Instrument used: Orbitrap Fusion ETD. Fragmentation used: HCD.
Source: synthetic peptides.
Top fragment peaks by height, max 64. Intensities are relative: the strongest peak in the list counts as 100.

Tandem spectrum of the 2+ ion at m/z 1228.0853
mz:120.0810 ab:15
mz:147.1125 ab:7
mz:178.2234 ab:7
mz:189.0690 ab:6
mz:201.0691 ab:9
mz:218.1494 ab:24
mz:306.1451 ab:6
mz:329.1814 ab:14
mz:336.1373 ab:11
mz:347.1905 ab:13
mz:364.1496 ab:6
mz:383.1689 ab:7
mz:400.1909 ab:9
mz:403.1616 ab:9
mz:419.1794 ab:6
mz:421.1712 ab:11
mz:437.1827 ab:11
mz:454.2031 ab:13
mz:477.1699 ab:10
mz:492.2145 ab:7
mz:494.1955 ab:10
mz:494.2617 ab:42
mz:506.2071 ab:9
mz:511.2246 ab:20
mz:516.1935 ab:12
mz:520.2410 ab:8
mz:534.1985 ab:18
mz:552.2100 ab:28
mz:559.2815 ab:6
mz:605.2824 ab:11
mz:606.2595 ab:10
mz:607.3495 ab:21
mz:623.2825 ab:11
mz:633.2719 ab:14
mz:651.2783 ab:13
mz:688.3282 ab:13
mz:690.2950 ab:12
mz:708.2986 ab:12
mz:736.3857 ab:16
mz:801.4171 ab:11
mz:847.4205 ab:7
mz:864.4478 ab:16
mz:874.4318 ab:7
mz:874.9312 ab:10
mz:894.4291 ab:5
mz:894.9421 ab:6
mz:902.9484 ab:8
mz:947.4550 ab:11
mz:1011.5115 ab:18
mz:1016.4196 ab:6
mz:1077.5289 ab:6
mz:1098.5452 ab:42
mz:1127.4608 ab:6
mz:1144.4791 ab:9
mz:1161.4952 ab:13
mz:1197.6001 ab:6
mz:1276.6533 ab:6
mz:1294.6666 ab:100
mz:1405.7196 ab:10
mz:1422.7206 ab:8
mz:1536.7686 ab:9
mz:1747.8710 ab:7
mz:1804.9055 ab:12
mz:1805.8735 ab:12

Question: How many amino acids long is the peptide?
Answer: 22 residues long.

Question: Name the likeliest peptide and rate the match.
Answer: MGFTDVGPNNQPVSFQEIFEAK
ID confidence: secure
Not ruled out: none found

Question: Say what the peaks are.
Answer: immonium F at 120.0810, y1 at 147.1125, b2 at 189.0690, y2 at 218.1494, GFT internal at 306.1451, y3-H2O at 329.1814, b3 at 336.1373, y3 at 347.1905, FTD internal at 364.1496, GPNN internal at 383.1689, b4-H2O at 419.1794, GFTD internal at 421.1712, b4 at 437.1827, PNNQ internal at 454.2031, SFQE internal at 492.2145, y4 at 494.2617, b5-H2O at 534.1985, b5 at 552.2100, PVSFQ internal at 559.2815, y5 at 607.3495, a6 at 623.2825, b6-H2O at 633.2719, b6 at 651.2783, PVSFQE internal at 688.3282, b7-H2O at 690.2950, b7 at 708.2986, y6 at 736.3857, y7-NH3 at 847.4205, y7 at 864.4478, y15²⁺ at 874.4318, y15²⁺ M+1 at 874.9312, y16-NH3²⁺ at 894.4291, y16-NH3²⁺ M+1 at 894.9421, y16²⁺ at 902.9484, y8 at 1011.5115, b10-NH3 at 1016.4196, y9 at 1098.5452, b11-NH3 at 1144.4791, b11 at 1161.4952, y10 at 1197.6001, y11-H2O at 1276.6533, y11 at 1294.6666, y12 at 1422.7206, y13 at 1536.7686, y15 at 1747.8710

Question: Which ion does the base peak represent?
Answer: The m/z 1294.6666 peak is y11, meaning the last 11 residues (PVSFQEIFEAK), charge 1+.

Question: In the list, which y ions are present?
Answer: y1, y2, y3, y4, y5, y6, y7, y8, y9, y10, y11, y12, y13, y15 and y16.